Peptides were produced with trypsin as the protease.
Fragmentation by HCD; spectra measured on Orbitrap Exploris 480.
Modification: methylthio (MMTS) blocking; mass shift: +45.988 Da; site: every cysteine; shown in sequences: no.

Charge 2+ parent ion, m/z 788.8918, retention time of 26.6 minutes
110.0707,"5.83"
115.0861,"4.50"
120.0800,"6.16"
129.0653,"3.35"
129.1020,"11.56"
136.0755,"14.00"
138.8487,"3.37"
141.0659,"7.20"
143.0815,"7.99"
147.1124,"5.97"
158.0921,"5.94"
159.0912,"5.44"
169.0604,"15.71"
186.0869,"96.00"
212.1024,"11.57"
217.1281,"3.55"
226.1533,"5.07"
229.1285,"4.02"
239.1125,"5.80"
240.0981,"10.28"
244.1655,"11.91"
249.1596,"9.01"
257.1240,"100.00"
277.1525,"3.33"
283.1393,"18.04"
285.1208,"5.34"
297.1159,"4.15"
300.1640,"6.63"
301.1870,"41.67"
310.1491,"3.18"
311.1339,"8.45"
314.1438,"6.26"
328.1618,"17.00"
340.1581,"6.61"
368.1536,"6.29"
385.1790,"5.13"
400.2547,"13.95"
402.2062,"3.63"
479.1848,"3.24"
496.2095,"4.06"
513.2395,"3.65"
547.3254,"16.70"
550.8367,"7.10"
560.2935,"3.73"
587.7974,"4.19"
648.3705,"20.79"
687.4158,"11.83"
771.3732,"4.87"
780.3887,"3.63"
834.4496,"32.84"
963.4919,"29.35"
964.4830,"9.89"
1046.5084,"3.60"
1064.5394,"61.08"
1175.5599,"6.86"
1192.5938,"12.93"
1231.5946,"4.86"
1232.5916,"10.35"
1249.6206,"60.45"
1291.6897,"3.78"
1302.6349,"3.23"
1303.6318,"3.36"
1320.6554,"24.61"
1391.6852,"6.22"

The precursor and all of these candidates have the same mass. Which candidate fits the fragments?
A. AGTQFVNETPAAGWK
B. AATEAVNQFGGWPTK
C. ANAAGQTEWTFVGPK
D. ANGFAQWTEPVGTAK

Answer: C (ANAAGQTEWTFVGPK).

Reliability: 0.98
Marked peaks: 257.1240 [b3] | 186.0869 [b2] | 1064.5394 [y9] | 1249.6206 [y11] | 301.1870 [y3] | 834.4496 [y7] | 963.4919 [y8] | 1320.6554 [y12] | 648.3705 [y6] | 328.1618 [b4] | 547.3254 [y5] | 169.0604 [b2-NH3] | 400.2547 [y4] | 1192.5938 [y10] | 244.1655 [y2] | 129.1020 [y1-H2O] | 1232.5916 [y11-NH3] | 240.0981 [b3-NH3] | 311.1339 [b4-NH3] | 143.0815 [internal AA] | 300.1640 [a4] | 368.1536 [b5-NH3] | 314.1438 [internal NAAG] | 1391.6852 [y13] | 120.0800 [immonium F] | 147.1124 [y1] | 158.0921 [a2] | 239.1125 [b3-H2O] | 159.0912 [immonium W] | 385.1790 [b5] | 226.1533 [y2-H2O] | 115.0861 [internal AA-CO] | 587.7974 [y10-H2O++] | 496.2095 [b6-NH3] | 229.1285 [a3] | 513.2395 [b6] | 1303.6318 [y12-NH3] | 129.0653 [internal AG] | 1302.6349 [y12-H2O] | 310.1491 [b4-H2O]